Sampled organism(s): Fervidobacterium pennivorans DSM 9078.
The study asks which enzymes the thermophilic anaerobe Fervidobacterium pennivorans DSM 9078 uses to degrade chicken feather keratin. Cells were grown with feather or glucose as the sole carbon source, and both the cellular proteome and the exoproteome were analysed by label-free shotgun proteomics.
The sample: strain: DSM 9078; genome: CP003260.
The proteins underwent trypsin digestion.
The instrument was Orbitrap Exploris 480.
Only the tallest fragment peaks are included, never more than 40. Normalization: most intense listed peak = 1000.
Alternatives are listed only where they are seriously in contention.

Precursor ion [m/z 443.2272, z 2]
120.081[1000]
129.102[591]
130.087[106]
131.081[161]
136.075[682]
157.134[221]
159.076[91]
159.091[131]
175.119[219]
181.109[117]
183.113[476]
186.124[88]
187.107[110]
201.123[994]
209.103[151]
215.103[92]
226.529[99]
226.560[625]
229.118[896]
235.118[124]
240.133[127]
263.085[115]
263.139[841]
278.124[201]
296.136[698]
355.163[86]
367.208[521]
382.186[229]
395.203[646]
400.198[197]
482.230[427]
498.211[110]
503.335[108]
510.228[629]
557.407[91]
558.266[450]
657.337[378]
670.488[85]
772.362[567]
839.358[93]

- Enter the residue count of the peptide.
  8 residues.

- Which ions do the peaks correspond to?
  263.14: y2+ +PF
400.20: y3+ +H
558.27: y5+ +SA
657.34: y6+ +V
772.36: y7+ +D
229.12: b2+ +LD
382.19: y3-H2O+
201.12: a2+
278.12: internal SAH-H2O
296.14: internal SAH
395.20: internal VSAH
120.08: Imm-F

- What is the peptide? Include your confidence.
  LDVSAHPF
Certainty: high